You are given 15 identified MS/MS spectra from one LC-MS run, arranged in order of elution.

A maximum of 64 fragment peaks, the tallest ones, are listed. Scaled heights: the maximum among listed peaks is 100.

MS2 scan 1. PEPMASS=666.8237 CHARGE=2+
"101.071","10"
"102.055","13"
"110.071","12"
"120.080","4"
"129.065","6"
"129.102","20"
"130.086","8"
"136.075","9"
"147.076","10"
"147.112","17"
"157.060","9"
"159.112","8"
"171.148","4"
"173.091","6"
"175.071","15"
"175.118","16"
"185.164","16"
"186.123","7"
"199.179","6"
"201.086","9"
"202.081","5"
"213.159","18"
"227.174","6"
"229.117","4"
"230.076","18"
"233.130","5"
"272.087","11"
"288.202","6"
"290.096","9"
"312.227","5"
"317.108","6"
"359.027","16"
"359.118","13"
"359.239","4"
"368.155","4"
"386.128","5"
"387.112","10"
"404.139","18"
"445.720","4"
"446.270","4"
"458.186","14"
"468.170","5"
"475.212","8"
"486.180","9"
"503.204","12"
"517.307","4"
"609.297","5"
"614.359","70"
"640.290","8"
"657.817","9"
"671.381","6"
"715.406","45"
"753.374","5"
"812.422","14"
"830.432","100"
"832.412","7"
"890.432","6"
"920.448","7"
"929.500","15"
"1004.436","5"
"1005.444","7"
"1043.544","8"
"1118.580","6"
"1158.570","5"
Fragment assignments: y1 +R = 175.118, y2 +L = 288.202, y3 +A = 359.239, y4 +S = 446.270, y5 +A = 517.307, y6 +P = 614.359, y7 +T = 715.406, y8 +D = 830.432, y9 +V = 929.500, y10 +N = 1043.544, y11 +D = 1158.570, b2 +SS = 175.071, b3 +D = 290.096, b4 +N = 404.139, b5 +V = 503.204, y8-H2O = 812.422, b2-H2O = 157.060, b3-H2O = 272.087, b4-H2O = 386.128, b4-NH3 = 387.112, b5-NH3 = 486.180, a2 = 147.076, a5 = 475.212, precursor-H2O++ = 657.817, internal DN-CO = 202.081, internal DN = 230.076, internal SDN = 317.108
Likeliest peptide: SSDNVDTPASALR
Match probability: 0.99
Other candidates: none in contention

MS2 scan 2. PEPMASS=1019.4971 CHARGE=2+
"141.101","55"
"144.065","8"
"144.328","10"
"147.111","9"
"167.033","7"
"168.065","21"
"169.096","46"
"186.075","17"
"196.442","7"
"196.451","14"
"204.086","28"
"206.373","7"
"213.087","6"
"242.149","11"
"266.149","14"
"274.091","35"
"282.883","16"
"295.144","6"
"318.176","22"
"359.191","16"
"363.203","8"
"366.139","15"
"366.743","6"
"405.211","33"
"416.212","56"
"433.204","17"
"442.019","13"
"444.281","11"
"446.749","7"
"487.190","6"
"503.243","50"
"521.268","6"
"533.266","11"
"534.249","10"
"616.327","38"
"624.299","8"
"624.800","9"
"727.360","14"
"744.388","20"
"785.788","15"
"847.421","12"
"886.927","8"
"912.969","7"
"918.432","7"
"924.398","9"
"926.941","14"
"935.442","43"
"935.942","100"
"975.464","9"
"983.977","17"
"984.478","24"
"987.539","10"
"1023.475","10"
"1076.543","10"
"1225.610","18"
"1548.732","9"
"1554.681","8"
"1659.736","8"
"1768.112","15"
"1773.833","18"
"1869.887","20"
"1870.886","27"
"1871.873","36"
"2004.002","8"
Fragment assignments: y1 +K = 147.111, y3 +GN = 318.176, y5 +TN = 533.266, y8 +NSI = 847.421, y16++ = 886.927, y17 +P = 1869.887, y17++ = 935.442, y18++ +P = 983.977, b2 +AP = 169.096, b3 +P = 266.149, b4 +P = 363.203, y17-NH3++ = 926.941, y18-NH3++ = 975.464, a2 = 141.101, internal NSIT = 416.212, internal PPPQT = 521.268, y18++ M+1 = 984.478, y17 M+1 = 1870.886
Likeliest peptide: APPPQTNQEEVNSITNGNK
Match probability: 0.90
Other candidates: none in contention
Organism: Sparus aurata

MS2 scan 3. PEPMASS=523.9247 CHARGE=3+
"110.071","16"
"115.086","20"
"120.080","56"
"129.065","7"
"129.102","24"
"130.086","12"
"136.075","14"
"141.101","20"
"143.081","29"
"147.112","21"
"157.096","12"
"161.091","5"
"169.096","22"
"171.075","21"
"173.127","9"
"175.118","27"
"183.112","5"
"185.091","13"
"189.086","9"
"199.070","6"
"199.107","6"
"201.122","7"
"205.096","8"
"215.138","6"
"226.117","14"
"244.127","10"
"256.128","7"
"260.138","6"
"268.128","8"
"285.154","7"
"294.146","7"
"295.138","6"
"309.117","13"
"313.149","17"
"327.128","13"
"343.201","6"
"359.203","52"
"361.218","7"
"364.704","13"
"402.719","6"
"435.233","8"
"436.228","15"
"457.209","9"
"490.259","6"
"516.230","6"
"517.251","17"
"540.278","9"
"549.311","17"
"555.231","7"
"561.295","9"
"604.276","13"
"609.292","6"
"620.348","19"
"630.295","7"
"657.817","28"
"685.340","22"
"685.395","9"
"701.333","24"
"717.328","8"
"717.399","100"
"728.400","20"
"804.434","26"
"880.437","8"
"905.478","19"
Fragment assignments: y1 +R = 175.118, y4 +PMN = 517.251, y6 +PA = 685.340, y10++ = 609.292, y11++ +P = 657.817, y12++ +S = 701.333, b2 +AP = 169.096, b3 +S = 256.128, a2 = 141.101, internal PFNRD = 630.295, imm F = 120.080
Likeliest peptide: APSPFNRDPAPMNR
Match probability: 0.90
Other candidates: none in contention
Organism: Sparus aurata
Apparently also in the isolation window: AATSPALFNR/2 at m/z 524.28, with b2 = 143.081, b3 = 244.127, y3 = 436.228, y4 = 549.311, y5 = 620.348, y6 = 717.399, y7 = 804.434, y8 = 905.478

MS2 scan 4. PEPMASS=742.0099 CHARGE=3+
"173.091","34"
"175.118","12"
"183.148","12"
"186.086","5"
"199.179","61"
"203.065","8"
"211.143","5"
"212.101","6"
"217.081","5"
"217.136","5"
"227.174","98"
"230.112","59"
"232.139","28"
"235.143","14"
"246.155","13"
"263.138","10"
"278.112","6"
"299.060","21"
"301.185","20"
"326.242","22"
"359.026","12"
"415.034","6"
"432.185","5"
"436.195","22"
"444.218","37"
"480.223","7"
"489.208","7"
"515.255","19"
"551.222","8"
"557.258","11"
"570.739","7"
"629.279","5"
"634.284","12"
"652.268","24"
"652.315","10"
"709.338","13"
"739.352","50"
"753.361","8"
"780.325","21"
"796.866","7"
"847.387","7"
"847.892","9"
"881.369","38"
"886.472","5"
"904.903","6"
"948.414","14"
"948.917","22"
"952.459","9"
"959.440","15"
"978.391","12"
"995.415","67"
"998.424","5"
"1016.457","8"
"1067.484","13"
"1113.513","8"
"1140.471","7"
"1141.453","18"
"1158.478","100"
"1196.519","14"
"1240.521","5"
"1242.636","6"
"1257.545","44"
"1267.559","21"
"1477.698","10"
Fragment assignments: y1 +R = 175.118, y2 +G = 232.139, y4 +PD = 444.218, y5 +A = 515.255, y6 +H = 652.315, y7 +T = 753.361, y9 +AQ = 952.459, y10 +D = 1067.484, y11 +E = 1196.519, y12 +A = 1267.559, y12++ = 634.284, y14 +PI = 1477.698, y14++ = 739.352, y15++ +D = 796.866, y16++ +T = 847.387, y17++ +D = 904.903, y18++ +S = 948.414, b2 +TA = 173.091, b3 +G = 230.112, b3-H2O = 212.101, y16++ M+1 = 847.892, y18++ M+1 = 948.917
Likeliest peptide: TAGVSDTDPIAEDAQTHAPDGR
Match probability: 0.99
Other candidates: none in contention
Organism: Sparus aurata

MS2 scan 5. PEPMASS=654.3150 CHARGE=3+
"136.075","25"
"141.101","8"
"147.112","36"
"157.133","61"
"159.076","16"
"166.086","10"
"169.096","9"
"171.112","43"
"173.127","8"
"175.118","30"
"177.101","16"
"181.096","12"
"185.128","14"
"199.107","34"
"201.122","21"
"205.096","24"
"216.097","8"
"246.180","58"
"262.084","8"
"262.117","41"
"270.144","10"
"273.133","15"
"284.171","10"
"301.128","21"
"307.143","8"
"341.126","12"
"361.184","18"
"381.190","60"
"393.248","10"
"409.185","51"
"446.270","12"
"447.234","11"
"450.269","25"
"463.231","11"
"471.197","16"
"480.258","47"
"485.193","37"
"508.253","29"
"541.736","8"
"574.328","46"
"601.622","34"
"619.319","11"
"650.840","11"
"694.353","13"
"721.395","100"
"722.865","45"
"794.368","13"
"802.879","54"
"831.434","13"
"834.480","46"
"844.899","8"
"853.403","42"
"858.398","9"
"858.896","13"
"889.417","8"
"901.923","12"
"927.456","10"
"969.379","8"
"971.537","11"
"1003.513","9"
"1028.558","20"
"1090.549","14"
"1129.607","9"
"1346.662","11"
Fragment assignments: y1 +R = 175.118, y4 +ATV = 446.270, y6 +GA = 574.328, y7 +F = 721.395, y8 +I = 834.480, y9 +H = 971.537, y10 +G = 1028.558, y11 +T = 1129.607, y13++ +GN = 650.840, y14++ +S = 694.353, y15++ +G = 722.865, y16++ +C(+57.02) = 802.879, y17++ +T = 853.403, y18++ +P = 901.923, y18+++ = 601.622, b2 +SA = 159.076, y16-NH3++ = 794.368, internal APT = 270.144
Likeliest peptide: SAPTC(+57.02)GSGNTGHIFGAATVR
Match probability: 0.99
Other candidates: none in contention
Organism: Sparus aurata

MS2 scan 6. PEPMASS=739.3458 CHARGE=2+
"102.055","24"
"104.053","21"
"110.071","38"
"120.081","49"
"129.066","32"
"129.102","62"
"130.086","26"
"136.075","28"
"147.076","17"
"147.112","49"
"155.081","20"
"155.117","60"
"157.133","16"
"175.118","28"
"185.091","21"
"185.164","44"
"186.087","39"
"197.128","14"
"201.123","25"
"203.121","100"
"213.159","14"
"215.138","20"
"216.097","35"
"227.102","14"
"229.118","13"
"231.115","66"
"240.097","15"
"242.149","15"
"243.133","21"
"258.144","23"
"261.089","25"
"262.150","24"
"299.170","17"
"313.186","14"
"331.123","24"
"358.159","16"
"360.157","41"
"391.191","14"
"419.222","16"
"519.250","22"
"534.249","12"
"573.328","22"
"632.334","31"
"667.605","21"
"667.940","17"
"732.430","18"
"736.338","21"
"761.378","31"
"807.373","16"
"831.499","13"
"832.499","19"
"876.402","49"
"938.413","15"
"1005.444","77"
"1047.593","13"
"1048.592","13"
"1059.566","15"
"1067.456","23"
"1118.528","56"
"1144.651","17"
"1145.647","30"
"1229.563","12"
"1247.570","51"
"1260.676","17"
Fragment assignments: y1 +R = 175.118, y2 +S = 262.150, y3 +E = 391.191, y4 +Q = 519.250, y5 +L = 632.334, y6 +E = 761.378, y7 +D = 876.402, y8 +E = 1005.444, y9 +L = 1118.528, y10 +E = 1247.570, b2 +VM = 231.115, b3 +E = 360.157, y10-H2O = 1229.563, a2 = 203.121, internal LED = 358.159, imm E = 102.055, imm M = 104.053
Likeliest peptide: VMELEDELQESR
Match probability: 0.99
Other candidates: none in contention
Organism: Sparus aurata

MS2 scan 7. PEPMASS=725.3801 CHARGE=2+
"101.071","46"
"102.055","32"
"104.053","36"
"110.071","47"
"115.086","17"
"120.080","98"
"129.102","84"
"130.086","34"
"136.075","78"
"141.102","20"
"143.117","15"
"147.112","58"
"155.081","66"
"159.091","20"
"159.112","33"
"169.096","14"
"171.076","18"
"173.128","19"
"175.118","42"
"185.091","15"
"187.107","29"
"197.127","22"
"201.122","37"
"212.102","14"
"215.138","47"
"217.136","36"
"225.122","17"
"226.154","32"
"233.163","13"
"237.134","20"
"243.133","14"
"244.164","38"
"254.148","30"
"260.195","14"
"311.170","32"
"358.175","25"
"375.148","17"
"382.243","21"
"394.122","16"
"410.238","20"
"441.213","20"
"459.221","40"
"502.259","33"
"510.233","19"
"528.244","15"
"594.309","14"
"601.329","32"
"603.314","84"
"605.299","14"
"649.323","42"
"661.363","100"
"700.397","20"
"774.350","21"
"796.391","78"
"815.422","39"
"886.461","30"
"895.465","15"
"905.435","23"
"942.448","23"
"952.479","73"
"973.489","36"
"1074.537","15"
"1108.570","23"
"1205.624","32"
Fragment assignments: y1 +R = 175.118, y7 = 649.323, y8 +F = 796.391, y9 +V = 895.465, y10 +G = 952.479, y12 +GV = 1108.570, y13 +P = 1205.624, y13++ = 603.314, y13-H2O++ = 594.309, a2 = 217.136, internal PGV = 254.148, internal PGVG = 311.170, internal PGVGV = 410.238, imm M = 104.053, imm F = 120.080
Likeliest peptide: MLPGVGVFGTGSTAR
Match probability: 0.99
Other candidates: none in contention
Organism: Sparus aurata
Apparently also in the isolation window: QFVTSADVVSGNPK/2 at m/z 724.87, with y1 = 147.112, y2 = 244.164, y5 = 502.259, y6 = 601.329, y7 = 700.397, y8 = 815.422, y9 = 886.461, y10 = 973.489, y11 = 1074.537

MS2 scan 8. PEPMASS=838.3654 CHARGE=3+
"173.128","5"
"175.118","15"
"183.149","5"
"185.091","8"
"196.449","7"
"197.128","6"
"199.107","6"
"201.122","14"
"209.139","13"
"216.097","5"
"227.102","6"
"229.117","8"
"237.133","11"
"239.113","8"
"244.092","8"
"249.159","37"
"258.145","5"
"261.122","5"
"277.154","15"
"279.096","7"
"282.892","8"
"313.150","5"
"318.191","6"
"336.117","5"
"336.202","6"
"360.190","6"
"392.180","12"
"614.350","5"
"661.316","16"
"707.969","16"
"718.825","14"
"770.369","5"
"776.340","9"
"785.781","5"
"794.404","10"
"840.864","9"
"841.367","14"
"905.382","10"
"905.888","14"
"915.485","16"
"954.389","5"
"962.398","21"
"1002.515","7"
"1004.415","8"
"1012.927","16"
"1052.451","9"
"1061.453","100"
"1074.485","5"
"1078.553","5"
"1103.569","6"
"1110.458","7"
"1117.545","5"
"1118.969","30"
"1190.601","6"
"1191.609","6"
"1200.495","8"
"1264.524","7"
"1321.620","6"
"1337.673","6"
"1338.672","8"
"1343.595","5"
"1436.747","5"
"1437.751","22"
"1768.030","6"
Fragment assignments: y1 +R = 175.118, y10 = 1321.620, y10++ = 661.316, y11++ +D = 718.825, y12++ +D = 776.340, y13++ +E = 840.864, y14++ +E = 905.382, y16++ +TN = 1012.927, y17++ +P = 1061.453, y17+++ = 707.969, y18++ +D = 1118.969, y19++ +Y = 1200.495, b2 +IY = 277.154, b3 +D = 392.180, b8 = 962.398, y8-NH3 = 1074.485, y16-NH3++ = 1004.415, y17-H2O++ = 1052.451, y18-NH3++ = 1110.458, a2 = 249.159, internal PT = 199.107, internal VE-CO = 201.122, internal TN = 216.097, internal VE = 229.117, internal NE = 244.092, internal YD = 279.096, internal PTN = 313.150, y13++ M+1 = 841.367, y14++ M+1 = 905.888
Likeliest peptide: IYDPTNEEDDMVEMEEERLR
Match probability: 0.99
Other candidates: none in contention

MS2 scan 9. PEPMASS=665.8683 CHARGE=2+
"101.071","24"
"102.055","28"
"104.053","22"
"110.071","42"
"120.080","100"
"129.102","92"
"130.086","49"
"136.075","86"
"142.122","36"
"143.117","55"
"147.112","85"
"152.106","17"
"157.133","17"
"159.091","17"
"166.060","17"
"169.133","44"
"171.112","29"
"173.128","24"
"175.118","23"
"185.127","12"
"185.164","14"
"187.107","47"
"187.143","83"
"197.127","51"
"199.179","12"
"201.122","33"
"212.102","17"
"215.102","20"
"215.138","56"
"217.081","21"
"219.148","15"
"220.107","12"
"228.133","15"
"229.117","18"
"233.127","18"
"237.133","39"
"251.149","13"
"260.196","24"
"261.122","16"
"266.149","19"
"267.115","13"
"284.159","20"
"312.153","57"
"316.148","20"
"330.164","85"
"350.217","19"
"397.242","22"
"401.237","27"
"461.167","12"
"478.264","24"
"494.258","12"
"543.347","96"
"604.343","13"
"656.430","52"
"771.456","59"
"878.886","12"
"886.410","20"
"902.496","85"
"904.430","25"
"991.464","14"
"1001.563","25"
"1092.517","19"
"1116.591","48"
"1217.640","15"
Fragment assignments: y1 +K = 147.112, y2 +I = 260.196, y5 +PSV = 543.347, y6 +L = 656.430, y7 +D = 771.456, y8 +M = 902.496, y9 +V = 1001.563, y10 +D = 1116.591, y11 +T = 1217.640, b2 +LT = 215.138, b3 +D = 330.164, y1-H2O = 129.102, y1-NH3 = 130.086, b2-H2O = 197.127, b3-H2O = 312.153, a2 = 187.143, internal SV = 187.107, internal DL-CO = 201.122, internal DV = 215.102, internal TD = 217.081, internal DL = 229.117, internal PSV-H2O = 266.149, internal PSV = 284.159, internal TDV = 316.148, internal LPSV = 397.242, internal DVMD = 461.167, imm M = 104.053
Likeliest peptide: LTDVMDLPSVIK
Match probability: 0.99
Other candidates: none in contention
Organism: Sparus aurata

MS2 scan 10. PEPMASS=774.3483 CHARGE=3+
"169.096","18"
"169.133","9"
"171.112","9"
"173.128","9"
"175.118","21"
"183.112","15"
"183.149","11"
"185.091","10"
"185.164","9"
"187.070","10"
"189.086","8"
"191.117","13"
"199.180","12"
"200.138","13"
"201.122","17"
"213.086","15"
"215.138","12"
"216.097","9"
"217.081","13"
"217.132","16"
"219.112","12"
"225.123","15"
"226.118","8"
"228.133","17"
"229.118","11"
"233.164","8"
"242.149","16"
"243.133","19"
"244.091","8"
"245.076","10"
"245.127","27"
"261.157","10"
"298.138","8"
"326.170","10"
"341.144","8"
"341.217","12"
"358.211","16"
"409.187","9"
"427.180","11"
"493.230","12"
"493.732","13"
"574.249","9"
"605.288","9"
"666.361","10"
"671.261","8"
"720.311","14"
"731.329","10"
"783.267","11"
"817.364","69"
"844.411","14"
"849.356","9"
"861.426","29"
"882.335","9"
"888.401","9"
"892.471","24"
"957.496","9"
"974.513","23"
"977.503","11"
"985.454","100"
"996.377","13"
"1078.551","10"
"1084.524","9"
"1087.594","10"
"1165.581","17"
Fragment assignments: y5 = 605.288, y6 +D = 720.311, y7 +P = 817.364, y7++ = 409.187, y8 +A = 888.401, y9 +P = 985.454, y9++ = 493.230, y10 +V = 1084.524, b6 = 783.267, b7 +V = 882.335, b8 +N = 996.377, b2-H2O = 245.076, internal PDQ = 341.144, internal IQV = 341.217, internal PDQQSD = 671.261, y9++ M+1 = 493.732
Likeliest peptide: MMDEFEVNIQVPAPDQQSDK
Match probability: 0.90
Other candidates: none in contention
Organism: Sparus aurata

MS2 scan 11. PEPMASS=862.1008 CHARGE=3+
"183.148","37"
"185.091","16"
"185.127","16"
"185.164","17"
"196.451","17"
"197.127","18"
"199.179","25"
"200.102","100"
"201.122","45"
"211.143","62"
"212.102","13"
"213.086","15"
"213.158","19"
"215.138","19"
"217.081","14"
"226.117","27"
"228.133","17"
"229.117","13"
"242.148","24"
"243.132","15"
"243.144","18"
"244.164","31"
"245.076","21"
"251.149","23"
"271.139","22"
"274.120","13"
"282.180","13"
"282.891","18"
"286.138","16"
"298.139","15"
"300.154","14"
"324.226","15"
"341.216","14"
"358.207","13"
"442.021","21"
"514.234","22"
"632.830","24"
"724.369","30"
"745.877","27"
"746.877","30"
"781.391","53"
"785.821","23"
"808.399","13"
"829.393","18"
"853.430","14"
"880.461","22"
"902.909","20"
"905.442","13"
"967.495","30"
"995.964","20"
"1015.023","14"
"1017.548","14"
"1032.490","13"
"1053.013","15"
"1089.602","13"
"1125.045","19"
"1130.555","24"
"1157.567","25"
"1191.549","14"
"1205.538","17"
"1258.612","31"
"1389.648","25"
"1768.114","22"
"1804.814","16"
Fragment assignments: y4 = 514.234, y6 +PL = 724.369, y7 +G = 781.391, y8 +V = 880.461, y9 +S = 967.495, y10 +Y = 1130.555, y12 +GA = 1258.612, y13 +M = 1389.648, y17 = 1804.814, y17++ = 902.909, y19++ +SV = 995.964, y22++ +PLI = 1157.567, b3 +GAA = 200.102, b4 +A = 271.139, a4 = 243.144, internal APL = 282.180, internal PLI = 324.226
Likeliest peptide: GAAAPLISVATNEMGAYSVGPLHSDR
Match probability: 0.90
Other candidates: none in contention
Organism: Sparus aurata

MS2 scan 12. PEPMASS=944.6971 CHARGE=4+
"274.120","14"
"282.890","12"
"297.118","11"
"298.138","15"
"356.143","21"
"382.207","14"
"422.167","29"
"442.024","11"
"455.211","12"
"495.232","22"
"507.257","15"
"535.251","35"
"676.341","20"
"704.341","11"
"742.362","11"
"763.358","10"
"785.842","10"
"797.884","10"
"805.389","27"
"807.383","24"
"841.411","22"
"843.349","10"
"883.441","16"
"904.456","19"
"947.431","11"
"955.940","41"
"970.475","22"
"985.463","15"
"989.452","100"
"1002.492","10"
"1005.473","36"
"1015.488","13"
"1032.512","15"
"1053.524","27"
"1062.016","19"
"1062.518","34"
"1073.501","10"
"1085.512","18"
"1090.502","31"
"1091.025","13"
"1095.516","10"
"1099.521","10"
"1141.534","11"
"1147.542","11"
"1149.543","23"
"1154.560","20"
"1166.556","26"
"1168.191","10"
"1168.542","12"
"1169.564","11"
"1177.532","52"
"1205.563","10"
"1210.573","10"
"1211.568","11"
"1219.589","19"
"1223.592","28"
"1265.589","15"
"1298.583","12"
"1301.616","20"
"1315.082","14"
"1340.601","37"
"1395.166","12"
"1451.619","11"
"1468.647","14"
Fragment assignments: y3 +C(+57.02)DK = 422.167, y4 +L = 535.251, y6 +EV = 763.358, y8 +PE = 989.452, y8++ = 495.232, y9 +T = 1090.502, y10 +S = 1177.532, y11 +Y = 1340.601, y12 +Q = 1468.647, y21++ = 1147.542, b7 = 883.441, b8 +S = 970.475, b12++ = 676.341, b15++ +MQA = 841.411, b18++ +GGD = 955.940, b19++ +V = 1005.473, b20++ +L = 1062.016, b22++ +GQ = 1154.560, y12-NH3 = 1451.619, b18-NH3++ = 947.431, internal LC(+57.02) = 274.120, internal PEE = 356.143, internal PGVQ = 382.207, internal PEEV = 455.211, b20++ M+1 = 1062.518
Likeliest peptide: KPEFIHMSPGVQMQAGGDVLGQQYSTPEEVLC(+57.02)DK
Match probability: 0.99
Other candidates: none in contention
Organism: Sparus aurata

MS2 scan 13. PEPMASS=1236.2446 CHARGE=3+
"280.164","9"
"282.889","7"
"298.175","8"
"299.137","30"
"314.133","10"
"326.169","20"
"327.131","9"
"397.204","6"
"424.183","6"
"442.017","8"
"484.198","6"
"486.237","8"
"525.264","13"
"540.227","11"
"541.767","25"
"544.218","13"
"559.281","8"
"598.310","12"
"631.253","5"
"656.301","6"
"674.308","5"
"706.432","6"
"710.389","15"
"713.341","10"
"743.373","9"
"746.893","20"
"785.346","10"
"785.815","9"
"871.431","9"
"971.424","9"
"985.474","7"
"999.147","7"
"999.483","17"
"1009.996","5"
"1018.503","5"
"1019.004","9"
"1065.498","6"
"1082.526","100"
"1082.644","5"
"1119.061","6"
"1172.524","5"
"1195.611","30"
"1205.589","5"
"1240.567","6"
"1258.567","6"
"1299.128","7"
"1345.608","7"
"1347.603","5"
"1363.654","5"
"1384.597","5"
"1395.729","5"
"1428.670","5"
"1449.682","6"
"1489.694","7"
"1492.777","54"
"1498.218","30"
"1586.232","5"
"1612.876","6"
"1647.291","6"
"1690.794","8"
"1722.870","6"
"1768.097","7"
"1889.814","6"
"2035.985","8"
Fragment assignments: y4 = 486.237, y7 +GSL = 743.373, y8 +Q = 871.431, y9 +N = 985.474, y10 +P = 1082.526, y10++ = 541.767, y11 +L = 1195.611, y11++ = 598.310, y13 +TV = 1395.729, y14 +P = 1492.777, y14++ = 746.893, y16 +TE = 1722.870, y19 +PTD = 2035.985, y19++ = 1018.503, y23++ = 1205.589, y26++ +MEW = 1428.670, y31++ = 1690.794, b2 +YY = 327.131, b3 +P = 424.183, y10-NH3 = 1065.498, y19-NH3++ = 1009.996, a2 = 299.137, internal LSP-H2O = 280.164, internal LSP = 298.175, internal PTD = 314.133, internal PLD = 326.169, internal PLDA = 397.204, internal PLDAQ = 525.264, internal PTDTE = 544.218, internal PLDAQM = 656.301, y19++ M+1 = 1019.004
Likeliest peptide: YYPLDAQMEWSSLSPTDTEPTVLPNQGSLSSHR
Match probability: 0.90
Other candidates: none in contention
Organism: Sparus aurata

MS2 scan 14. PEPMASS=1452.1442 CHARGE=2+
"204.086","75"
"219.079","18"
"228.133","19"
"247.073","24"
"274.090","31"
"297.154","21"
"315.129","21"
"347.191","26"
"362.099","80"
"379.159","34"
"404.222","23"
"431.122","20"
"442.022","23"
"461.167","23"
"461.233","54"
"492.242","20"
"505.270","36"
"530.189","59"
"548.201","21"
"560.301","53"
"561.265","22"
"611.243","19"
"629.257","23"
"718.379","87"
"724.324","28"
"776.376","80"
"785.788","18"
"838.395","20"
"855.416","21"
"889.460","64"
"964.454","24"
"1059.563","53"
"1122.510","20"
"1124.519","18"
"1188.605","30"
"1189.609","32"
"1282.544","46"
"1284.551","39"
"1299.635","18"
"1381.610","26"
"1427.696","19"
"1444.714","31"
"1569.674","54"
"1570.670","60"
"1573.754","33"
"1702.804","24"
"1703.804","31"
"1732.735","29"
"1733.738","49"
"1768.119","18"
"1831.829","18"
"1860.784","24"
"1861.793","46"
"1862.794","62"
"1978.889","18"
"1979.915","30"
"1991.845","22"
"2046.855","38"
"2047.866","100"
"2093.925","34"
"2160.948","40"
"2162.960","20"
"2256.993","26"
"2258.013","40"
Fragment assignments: y3 +AEK = 347.191, y4 +N = 461.233, y5 +V = 560.301, y7 +SE = 776.376, y8 +L = 889.460, y10 +GL = 1059.563, y11 +E = 1188.605, y13 +QQ = 1444.714, y14 +E = 1573.754, y15 +E = 1702.804, y16 +E = 1831.829, y17 +F = 1978.889, y18 +D = 2093.925, y19 +Y = 2256.993, b2 +DM = 247.073, b3 +D = 362.099, b4 +V = 461.167, b5 +S = 548.201, y12-NH3 = 1299.635, y13-NH3 = 1427.696, b5-H2O = 530.189, b6-H2O = 629.257, a2 = 219.079, internal QEG = 315.129, y11 M+1 = 1189.609, y15 M+1 = 1703.804, y19 M+1 = 2258.013
Likeliest peptide: DMDVSVYDFEEEQQEGLLSEVNAEK
Match probability: 0.99
Other candidates: none in contention
Organism: Sparus aurata

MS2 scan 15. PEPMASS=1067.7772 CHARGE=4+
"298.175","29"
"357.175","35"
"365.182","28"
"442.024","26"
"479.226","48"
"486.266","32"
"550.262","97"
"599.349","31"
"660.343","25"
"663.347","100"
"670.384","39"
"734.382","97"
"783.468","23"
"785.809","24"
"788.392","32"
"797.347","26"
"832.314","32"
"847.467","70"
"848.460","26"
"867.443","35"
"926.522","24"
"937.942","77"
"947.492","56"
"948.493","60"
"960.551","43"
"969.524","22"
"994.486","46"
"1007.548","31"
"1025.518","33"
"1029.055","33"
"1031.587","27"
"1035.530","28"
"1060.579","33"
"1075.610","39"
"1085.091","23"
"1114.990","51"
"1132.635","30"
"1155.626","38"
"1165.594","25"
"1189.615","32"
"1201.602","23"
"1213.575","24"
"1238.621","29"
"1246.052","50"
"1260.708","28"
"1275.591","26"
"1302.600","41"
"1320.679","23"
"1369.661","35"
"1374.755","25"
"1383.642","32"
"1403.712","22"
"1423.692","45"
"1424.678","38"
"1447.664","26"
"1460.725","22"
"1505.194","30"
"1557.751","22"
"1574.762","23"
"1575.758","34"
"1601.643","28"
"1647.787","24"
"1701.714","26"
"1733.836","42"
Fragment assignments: y3 +M(+15.99)AK = 365.182, y4 +N = 479.226, y5 +A = 550.262, y6 +L = 663.347, y7 +A = 734.382, y8 +L = 847.467, y9 +L = 960.551, y10 +A = 1031.587, y11 +T = 1132.635, b17++ = 937.942, b18++ +L = 994.486, y5-CH4SO = 486.266, y6-CH4SO = 599.349, y7-CH4SO = 670.384, y8-CH4SO = 783.468, b4-H2O = 357.175, b14-NH3 = 1557.751
Likeliest peptide: ATTTYGLKPHDIFEANDLFENGNMTQVQTALLALANM(+15.99)AK
Match probability: 0.90
Other candidates: none in contention
Organism: Sparus aurata

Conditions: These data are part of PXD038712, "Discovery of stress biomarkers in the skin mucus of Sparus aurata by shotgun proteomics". The sample originates from Sparus aurata. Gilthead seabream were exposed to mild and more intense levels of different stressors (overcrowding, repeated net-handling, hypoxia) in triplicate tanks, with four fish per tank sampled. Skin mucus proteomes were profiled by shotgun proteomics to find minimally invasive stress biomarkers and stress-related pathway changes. Sample details: material: skin mucus; treatment: hypoxia. Proteins were subjected to digestion with trypsin. Instrument: Q Exactive.